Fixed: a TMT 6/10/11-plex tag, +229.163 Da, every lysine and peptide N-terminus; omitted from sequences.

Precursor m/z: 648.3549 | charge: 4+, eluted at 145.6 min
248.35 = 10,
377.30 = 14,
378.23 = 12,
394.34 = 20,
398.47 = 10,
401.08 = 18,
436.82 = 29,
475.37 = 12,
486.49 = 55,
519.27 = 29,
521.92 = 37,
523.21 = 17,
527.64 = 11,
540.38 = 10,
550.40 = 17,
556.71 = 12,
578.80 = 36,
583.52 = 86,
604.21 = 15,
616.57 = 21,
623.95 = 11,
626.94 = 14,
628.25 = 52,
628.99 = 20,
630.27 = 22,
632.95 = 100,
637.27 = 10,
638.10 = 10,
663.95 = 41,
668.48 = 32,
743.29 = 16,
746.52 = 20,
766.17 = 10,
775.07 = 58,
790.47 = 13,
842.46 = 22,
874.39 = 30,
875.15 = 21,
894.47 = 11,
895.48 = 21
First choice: SLATAAGAVAGGVAGQGVQSAM[Oxidation]NK [0.90]
Formula: C103[13C]8H190N30[15N]2O36S; Calculated monoisotopic mass: 2589.3950 Da; Matched intensity: 48%; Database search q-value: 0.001; Neutral mass: 2589.390 Da; Stretches of unproven order: S1-G7, A8-V9, G15-Q16, G17-Q19, S20-A21, M22-K24
Peaks accounted for: 637.27 = y3, 398.47 = y5++, 540.38 = y8++, 632.95 = y10++, 668.48 = y11++, 746.52 = y13++, 775.07 = y14++, 895.48 = y17++, 486.49 = b9++, 521.92 = b10++, 578.80 = b12++, 628.25 = b13++, 663.95 = b14++

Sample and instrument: The proteins underwent trypsin digestion. The measurements used Orbitrap Fusion Lumos as the mass spectrometer and CID for fragmentation. Fragment masses are of low resolution, good to about 0.5 m/z.